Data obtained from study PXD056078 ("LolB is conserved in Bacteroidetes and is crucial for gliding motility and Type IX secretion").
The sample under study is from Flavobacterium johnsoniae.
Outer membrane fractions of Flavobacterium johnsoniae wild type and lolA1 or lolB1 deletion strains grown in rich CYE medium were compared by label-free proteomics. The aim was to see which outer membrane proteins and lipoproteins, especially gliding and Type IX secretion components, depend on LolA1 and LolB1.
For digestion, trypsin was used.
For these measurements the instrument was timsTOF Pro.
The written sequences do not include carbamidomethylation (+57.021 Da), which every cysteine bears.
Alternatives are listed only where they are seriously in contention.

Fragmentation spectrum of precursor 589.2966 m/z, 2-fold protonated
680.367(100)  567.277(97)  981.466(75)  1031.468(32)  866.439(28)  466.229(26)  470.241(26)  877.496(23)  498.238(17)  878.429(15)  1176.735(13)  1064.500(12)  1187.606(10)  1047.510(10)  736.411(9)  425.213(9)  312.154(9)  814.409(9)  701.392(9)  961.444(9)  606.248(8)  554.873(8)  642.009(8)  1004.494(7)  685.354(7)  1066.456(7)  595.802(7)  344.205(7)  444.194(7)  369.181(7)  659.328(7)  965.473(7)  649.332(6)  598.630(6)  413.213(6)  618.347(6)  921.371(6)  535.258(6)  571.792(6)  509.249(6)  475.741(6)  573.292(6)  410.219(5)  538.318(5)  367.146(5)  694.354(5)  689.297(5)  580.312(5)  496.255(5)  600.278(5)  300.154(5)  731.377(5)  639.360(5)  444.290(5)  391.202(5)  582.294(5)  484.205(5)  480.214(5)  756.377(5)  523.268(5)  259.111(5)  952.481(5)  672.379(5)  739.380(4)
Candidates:
* DRPELQEYK (fairly high)
PTMs: none
Precursor mass error: +1.0 ppm
Intensity explained: 37%
Bond coverage: 5 of 8
Source protein: SMI1 / KNR4 family (SUKH-1) (SAMN05444388_111125, A0A1M5THN7)
Protein positions: 96-104
Organism: Flavobacterium johnsoniae
Cleavage: one end was not made by the enzyme
Peak identities:
680.367(100)[y5+]  567.277(97)[y4+]  981.466(75)[?]  1031.468(32)[b8+]  866.439(28)[?]  466.229(26)[?]  470.241(26)[a4+]  877.496(23)[?]  498.238(17)[b4+]  878.429(15)[?]  1176.735(13)[?]  1064.500(12)[?]  1187.606(10)[?]  1047.510(10)[?]  736.411(9)[?]  425.213(9)[?]  312.154(9)[?]  814.409(9)[?]  701.392(9)[?]  961.444(9)[?]  606.248(8)[?]  554.873(8)[?]  642.009(8)[?]  1004.494(7)[?]  685.354(7)[?]  1066.456(7)[?]  595.802(7)[?]  344.205(7)[?]  444.194(7)[?]  369.181(7)[b3+]  659.328(7)[?]  965.473(7)[?]  649.332(6)[?]  598.630(6)[?]  413.213(6)[?]  618.347(6)[?]  921.371(6)[?]  535.258(6)[?]  571.792(6)[?]  509.249(6)[?]  475.741(6)[?]  573.292(6)[?]  410.219(5)[?]  538.318(5)[?]  367.146(5)[?]  694.354(5)[?]  689.297(5)[?]  580.312(5)[?]  496.255(5)[?]  600.278(5)[?]  300.154(5)[?]  731.377(5)[?]  639.360(5)[?]  444.290(5)[?]  391.202(5)[?]  582.294(5)[?]  484.205(5)[?]  480.214(5)[b4-H2O+]  756.377(5)[?]  523.268(5)[y8-NH3++]  259.111(5)[?]  952.481(5)[?]  672.379(5)[?]  739.380(4)[b6+]